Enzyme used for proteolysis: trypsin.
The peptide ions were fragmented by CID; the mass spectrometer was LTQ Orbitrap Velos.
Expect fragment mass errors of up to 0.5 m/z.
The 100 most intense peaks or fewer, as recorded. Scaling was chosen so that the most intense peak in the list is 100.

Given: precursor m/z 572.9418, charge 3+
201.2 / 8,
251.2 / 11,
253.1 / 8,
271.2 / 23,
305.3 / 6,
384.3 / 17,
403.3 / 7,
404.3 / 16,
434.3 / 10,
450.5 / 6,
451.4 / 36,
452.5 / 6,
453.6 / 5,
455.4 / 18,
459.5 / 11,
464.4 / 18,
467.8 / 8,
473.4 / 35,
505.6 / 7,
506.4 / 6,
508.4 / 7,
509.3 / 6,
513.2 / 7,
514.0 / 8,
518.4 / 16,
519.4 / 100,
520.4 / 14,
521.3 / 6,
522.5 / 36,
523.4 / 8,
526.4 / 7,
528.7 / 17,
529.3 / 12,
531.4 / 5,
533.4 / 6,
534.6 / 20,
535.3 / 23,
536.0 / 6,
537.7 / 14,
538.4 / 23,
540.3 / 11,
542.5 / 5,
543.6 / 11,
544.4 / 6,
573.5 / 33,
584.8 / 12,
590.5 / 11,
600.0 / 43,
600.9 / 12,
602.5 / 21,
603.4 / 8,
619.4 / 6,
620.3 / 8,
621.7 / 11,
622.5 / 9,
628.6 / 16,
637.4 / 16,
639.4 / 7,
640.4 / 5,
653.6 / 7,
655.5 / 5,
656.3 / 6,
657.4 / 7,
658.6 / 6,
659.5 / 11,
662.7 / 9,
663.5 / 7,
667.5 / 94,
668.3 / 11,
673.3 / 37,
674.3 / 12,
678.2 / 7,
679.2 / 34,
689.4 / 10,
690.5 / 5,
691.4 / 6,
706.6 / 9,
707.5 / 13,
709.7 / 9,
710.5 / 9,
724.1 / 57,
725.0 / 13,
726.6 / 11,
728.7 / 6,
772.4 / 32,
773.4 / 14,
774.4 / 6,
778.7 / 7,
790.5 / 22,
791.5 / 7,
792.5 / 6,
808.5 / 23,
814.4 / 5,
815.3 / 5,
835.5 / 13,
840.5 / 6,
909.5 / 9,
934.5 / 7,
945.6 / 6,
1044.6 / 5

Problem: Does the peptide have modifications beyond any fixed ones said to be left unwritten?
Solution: Yes: an iTRAQ 8-plex tag on the N-terminus and carbamidomethylation on C8.

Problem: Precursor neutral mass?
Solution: M = (m/z − 1.00728) × 3 = 1715.804 Da.

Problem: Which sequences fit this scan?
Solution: [iTRAQ8plex]-VDTSTHVC[Carbamidomethyl]ELHD, firm, 99%

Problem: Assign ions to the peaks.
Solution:
b2	519.4
b9++	667.5
b10++	724.1
y10++	600.0
y5	673.3
b7++	522.5
b6++	473.4
y6	772.4
y2	271.2
b5	808.5
b5-H2O	790.5
y7++	455.4
b6-H2O++	464.4
y3	384.3
b1	404.3
b2 isotope	520.4
y6 isotope	773.4
b4	707.5
y5 isotope	674.3
b4-H2O	689.4
y7	909.5
b7-H2O++	514.0
y2-H2O	253.1
b3	620.3
y11++	657.4
b5-H2O isotope	791.5
b6	945.6
b7	1044.6
b4-H2O isotope	690.5

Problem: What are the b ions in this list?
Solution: b1, b2, b3, b4, b5, b6, b7, b9 and b10.

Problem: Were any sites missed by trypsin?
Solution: Missed sites: 0.

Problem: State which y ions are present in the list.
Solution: y2, y3, y5, y6, y7, y10 and y11.